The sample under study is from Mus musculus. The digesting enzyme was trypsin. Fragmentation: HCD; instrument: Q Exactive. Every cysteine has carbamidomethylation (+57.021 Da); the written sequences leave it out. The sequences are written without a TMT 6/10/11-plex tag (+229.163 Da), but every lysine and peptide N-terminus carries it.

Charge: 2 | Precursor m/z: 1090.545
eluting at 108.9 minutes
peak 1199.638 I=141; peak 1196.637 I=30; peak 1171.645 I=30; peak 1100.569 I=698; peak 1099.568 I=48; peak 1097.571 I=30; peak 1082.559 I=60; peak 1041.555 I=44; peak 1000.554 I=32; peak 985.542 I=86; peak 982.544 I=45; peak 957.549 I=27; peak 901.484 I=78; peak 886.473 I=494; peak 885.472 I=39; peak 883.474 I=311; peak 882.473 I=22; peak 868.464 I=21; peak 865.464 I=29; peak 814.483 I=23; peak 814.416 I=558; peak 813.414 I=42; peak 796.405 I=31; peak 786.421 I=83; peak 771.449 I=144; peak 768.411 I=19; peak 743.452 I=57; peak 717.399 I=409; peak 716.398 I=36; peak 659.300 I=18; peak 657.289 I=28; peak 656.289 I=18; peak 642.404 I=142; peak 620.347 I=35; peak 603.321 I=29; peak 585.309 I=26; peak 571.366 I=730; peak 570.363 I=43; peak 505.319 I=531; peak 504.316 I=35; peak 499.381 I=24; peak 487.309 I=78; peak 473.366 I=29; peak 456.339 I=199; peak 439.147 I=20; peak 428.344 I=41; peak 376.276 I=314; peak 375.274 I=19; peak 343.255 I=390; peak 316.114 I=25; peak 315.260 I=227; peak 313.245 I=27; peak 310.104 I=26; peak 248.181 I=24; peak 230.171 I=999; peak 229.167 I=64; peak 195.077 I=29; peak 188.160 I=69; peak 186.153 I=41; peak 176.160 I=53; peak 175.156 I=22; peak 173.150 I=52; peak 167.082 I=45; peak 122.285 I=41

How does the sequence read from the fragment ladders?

The neutral mass is 2179.075 Da for the 2+ precursor at m/z 1090.545.

For the y series, read from the C-terminus and start from water plus a proton (19.018):
y1 376.276: +357.258 = K(+229.16)
y2 505.319: +129.043 = E
y3 620.347: +115.028 = D
y4 717.399: +97.052 = P
Remaining mass between the last y ion and MH+: 1462.68 = a gap, left open

b ladder, read from the N-terminal end, beginning with a proton (1.007):
b1 343.255: +342.248 = L/I with the terminal +229.16
b2 456.339: +113.084 = L/I
b3 571.366: +115.027 = D
b4 642.404: +71.038 = A
b5 771.449: +129.045 = E
b6 886.473: +115.024 = D
b7 985.542: +99.069 = V
b8 1100.569: +115.027 = D
b9 1199.638: +99.069 = V

Across the two ladders, b 1199.638 to the complement of y 717.399: 264.05 = a gap, left open

What the steps support is LLDAEDVDV[gap 264.05]PDEK; they leave the rest open. Leu and Ile weigh the same, so both are written L.

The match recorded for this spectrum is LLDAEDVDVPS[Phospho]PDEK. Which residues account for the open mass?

PS[Phospho] weighs 264.051, for the gap of 264.05.
Its calculated mass is 2179.070 Da, and the precursor gives 2179.075.

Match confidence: 99%
Fragment annotation:
| m/z | ion |
|---|---|
| 230.171 | tag ion |
| 571.366 | b3 |
| 1100.569 | b8 |
| 505.319 | y2 |
| 886.473 | b6 |
| 717.399 | y4 |
| 343.255 | b1 |
| 376.276 | y1 |
| 883.474 | y6-H3PO4 |
| 315.260 | a1 |
| 456.339 | b2 |
| 771.449 | b5 |
| 642.404 | b4 |
| 1199.638 | b9 |
| 985.542 | b7 |
| 786.421 | y5-H3PO4 |
| 487.309 | y2-H2O |
| 1082.559 | b8-H2O |
| 743.452 | a5 |
| 982.544 | y7-H3PO4 |
| 1041.555 | precursor-H3PO4^2 |
| 428.344 | a2 |
| 620.347 | y3 |
| 1171.645 | a9 |
| 1097.571 | y8-H3PO4 |
| 1196.637 | y9-H3PO4 |
| 603.321 | y3-NH3 |
| 957.549 | a7 |
| 316.114 | int. DAE |
| 868.464 | b6-H2O |